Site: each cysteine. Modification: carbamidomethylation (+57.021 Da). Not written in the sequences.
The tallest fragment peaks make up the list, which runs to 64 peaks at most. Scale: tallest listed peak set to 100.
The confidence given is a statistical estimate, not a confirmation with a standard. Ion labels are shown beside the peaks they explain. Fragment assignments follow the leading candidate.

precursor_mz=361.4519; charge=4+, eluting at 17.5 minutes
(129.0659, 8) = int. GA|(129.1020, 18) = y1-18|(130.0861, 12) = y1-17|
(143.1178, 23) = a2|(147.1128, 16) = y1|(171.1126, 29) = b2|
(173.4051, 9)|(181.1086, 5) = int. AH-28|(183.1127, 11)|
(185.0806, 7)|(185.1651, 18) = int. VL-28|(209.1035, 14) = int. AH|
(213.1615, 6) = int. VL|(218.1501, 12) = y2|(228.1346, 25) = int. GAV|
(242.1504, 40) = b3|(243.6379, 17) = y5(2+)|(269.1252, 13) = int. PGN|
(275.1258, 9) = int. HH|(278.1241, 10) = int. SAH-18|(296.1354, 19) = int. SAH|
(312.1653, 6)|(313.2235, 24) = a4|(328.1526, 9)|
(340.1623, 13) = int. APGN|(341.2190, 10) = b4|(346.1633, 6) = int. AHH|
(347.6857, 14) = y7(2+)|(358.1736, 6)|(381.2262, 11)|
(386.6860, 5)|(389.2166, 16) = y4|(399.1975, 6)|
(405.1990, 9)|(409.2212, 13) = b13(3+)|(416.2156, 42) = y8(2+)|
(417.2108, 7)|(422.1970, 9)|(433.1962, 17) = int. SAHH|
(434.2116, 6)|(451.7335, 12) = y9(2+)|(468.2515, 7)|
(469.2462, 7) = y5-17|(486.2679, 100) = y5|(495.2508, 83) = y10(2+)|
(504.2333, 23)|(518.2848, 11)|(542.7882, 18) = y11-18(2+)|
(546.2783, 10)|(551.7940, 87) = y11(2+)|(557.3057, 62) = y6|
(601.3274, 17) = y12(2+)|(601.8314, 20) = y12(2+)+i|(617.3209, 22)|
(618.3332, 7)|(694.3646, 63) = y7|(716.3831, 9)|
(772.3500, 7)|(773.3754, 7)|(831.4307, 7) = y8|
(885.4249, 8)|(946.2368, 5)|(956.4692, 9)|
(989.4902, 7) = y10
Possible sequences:
* LGAVLSAHHAPGNAK [0.99]
Mods: none
Elemental formula: C63H103N21O18
Mass error: -0.3 ppm
Bond coverage: 12 of 14
Specificity: one end was not made by the enzyme

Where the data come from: Derived from Ferrimicrobium acidiphilum DSM 19497. Sample details: strain: DSM 19497; material: cells. Proteins were cut into peptides with trypsin. Instrument: Orbitrap Fusion; fragmentation: HCD.